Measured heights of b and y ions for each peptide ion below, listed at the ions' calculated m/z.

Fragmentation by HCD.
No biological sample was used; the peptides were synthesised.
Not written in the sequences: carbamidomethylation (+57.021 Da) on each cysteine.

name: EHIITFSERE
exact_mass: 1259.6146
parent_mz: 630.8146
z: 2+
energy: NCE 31
mzs: [148.060, 267.109, 304.162, 380.193, 433.204, 493.277, 520.236, 557.288, 566.293, 667.305, 768.352, 881.436, 994.520]
intensities: [130, 930, 60, 680, 30, 90, 110, 50, 240, 210, 760, 1000, 740]
assignment: ["y1", "b2", "y2", "b3", "y3", "b4", "y4", "b9²⁺", "y9²⁺", "y5", "y6", "y7", "y8"]

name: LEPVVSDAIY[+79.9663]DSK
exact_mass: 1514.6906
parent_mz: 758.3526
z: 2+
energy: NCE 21
mzs: [234.145, 243.134, 439.255, 538.324, 592.201, 625.356, 637.289, 701.811, 776.323, 891.350, 978.382, 1077.450, 1273.571]
intensities: [10, 60, 20, 40, 20, 10, 1000, 10, 10, 20, 70, 50, 80]
assignment: ["y2", "b2", "b4", "b5", "y4", "b6", "y11²⁺", "y12²⁺", "y6", "y7", "y8", "y9", "y11"]

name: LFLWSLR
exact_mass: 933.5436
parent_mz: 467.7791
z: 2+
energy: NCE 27
mzs: [175.119, 261.160, 288.203, 337.703, 374.244, 375.235, 411.237, 561.314, 674.398, 821.467]
intensities: [30, 410, 20, 60, 40, 160, 10, 520, 1000, 200]
assignment: ["y1", "b2", "y2", "y5²⁺", "b3", "y3", "y6²⁺", "y4", "y5", "y6"]

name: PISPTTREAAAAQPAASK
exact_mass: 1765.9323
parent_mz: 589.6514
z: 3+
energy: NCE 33
mzs: [147.113, 211.144, 234.145, 298.176, 305.182, 376.219, 473.272, 512.775, 548.293, 583.812, 601.330, 636.339, 647.841, 672.367, 686.863, 735.389, 743.405, 778.905, 814.442, 835.447, 1014.521, 1166.616, 1294.675]
intensities: [70, 220, 160, 130, 100, 20, 340, 10, 30, 20, 20, 10, 40, 40, 30, 380, 40, 1000, 40, 220, 10, 30, 20]
assignment: ["y1", "b2", "y2", "b3", "y3", "y4", "y5", "b10²⁺", "b11²⁺", "b12²⁺", "y6", "y13²⁺", "b13²⁺", "y7", "y14²⁺", "y15²⁺", "y8", "y16²⁺", "y9", "y17²⁺", "y11", "b12", "b13"]

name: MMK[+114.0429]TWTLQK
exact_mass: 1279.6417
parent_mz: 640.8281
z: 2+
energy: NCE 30
mzs: [147.113, 263.088, 275.171, 388.255, 489.303, 505.226, 509.788, 575.308, 606.274, 675.382, 776.430, 792.353, 1006.485, 1018.568, 1149.609]
intensities: [320, 160, 190, 190, 310, 520, 340, 390, 100, 360, 1000, 50, 60, 750, 260]
assignment: ["y1", "b2", "y2", "y3", "y4", "b3", "y7²⁺", "y8²⁺", "b4", "y5", "y6", "b5", "b7", "y7", "y8"]

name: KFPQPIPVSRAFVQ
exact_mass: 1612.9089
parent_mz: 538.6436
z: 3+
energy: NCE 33
mzs: [147.076, 246.145, 251.145, 276.171, 299.671, 356.213, 373.223, 404.739, 452.256, 501.282, 598.335, 684.893, 707.383, 711.419, 734.427, 806.452, 903.505]
intensities: [220, 40, 170, 50, 120, 30, 30, 10, 150, 1000, 120, 20, 90, 60, 20, 40, 910]
assignment: ["y1", "y2", "b4²⁺", "b2", "b5²⁺", "b6²⁺", "b3", "b7²⁺", "y8²⁺", "b4", "b5", "b12²⁺", "y6", "b6", "b13²⁺", "y7", "y8"]

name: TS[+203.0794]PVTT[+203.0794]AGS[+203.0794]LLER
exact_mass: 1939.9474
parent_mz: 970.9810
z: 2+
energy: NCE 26
mzs: [175.119, 304.162, 392.166, 417.246, 530.330, 775.401, 948.500, 1353.674, 1549.796]
intensities: [200, 230, 1000, 190, 80, 600, 70, 250, 780]
assignment: ["y1", "y2", "b2", "y3", "y4", "y11²⁺", "y7", "y9", "y11"]

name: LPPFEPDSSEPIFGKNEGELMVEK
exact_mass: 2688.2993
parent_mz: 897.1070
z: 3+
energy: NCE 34
mzs: [147.113, 211.144, 276.155, 308.197, 375.224, 506.264, 584.308, 619.348, 795.913, 796.388, 805.412, 878.433, 934.455, 947.467, 970.452, 1048.498, 1053.507, 1196.547, 1233.614, 1240.089, 1380.683, 1590.820]
intensities: [604, 1000, 561, 187, 505, 428, 406, 385, 319, 198, 483, 143, 154, 198, 220, 527, 517, 363, 561, 198, 308, 583]
assignment: ["y1", "b2", "y2", "b3", "y3", "y4", "b5", "y5", "y14²⁺", "b7", "y7", "b16²⁺", "y8", "y17²⁺", "b9", "y9", "y19²⁺", "b11", "y11", "y22²⁺", "y12", "y14"]

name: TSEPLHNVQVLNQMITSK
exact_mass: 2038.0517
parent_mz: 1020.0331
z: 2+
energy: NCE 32
mzs: [147.113, 234.145, 335.193, 415.182, 448.277, 579.317, 665.325, 730.878, 756.404, 779.368, 796.398, 821.419, 861.472, 878.437, 934.503, 1006.495, 1105.564, 1161.630, 1218.648, 1260.698, 1332.691, 1374.741, 1511.800]
intensities: [380, 290, 1000, 180, 460, 250, 370, 420, 300, 260, 210, 210, 720, 330, 440, 410, 470, 240, 330, 440, 200, 490, 230]
assignment: ["y1", "y2", "y3", "b4", "y4", "y5", "b6", "b13²⁺", "y13²⁺", "b7", "b14²⁺", "y7", "y15²⁺", "b8", "y8", "b9", "b10", "y10", "b11", "y11", "b12", "y12", "y13"]

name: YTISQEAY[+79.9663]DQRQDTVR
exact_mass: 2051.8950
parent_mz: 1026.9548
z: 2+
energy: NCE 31
mzs: [175.119, 265.118, 274.187, 375.235, 490.262, 618.321, 630.772, 666.291, 722.336, 730.812, 794.841, 838.357, 894.899, 902.480, 945.423, 1151.429, 1260.537, 1331.574, 1435.589, 1460.617, 1678.674]
intensities: [440, 200, 70, 1000, 140, 180, 50, 250, 50, 70, 120, 530, 420, 820, 200, 230, 50, 150, 50, 40, 190]
assignment: ["y1", "b2", "y2", "y3", "y4", "y5", "y9²⁺", "y10²⁺", "b6", "y11²⁺", "y12²⁺", "y13²⁺", "y14²⁺", "y7", "y15²⁺", "b9", "y9", "y10", "b11", "y11", "b13"]

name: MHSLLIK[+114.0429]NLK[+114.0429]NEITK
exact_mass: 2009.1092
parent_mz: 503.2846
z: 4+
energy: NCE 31
mzs: [147.113, 248.160, 269.107, 291.657, 356.139, 361.245, 423.738, 469.223, 469.603, 476.944, 480.280, 490.287, 526.289, 537.301, 582.307, 582.832, 604.330, 622.008, 627.030, 658.370, 695.391, 703.900, 714.912, 771.454, 846.468, 937.529, 959.552, 1051.572, 1073.595]
intensities: [260, 420, 460, 20, 210, 200, 120, 500, 20, 30, 180, 170, 40, 140, 1000, 50, 610, 20, 130, 850, 310, 30, 370, 60, 150, 40, 100, 20, 100]
assignment: ["y1", "y2", "b2", "b5²⁺", "b3", "y3", "y6²⁺", "b4", "b10³⁺", "y10³⁺", "y7²⁺", "y4", "b8²⁺", "y8²⁺", "b5", "b9²⁺", "y5", "b14³⁺", "y14³⁺", "y9²⁺", "b6", "b10²⁺", "y10²⁺", "y11²⁺", "y6", "b7", "y7", "b8", "y8"]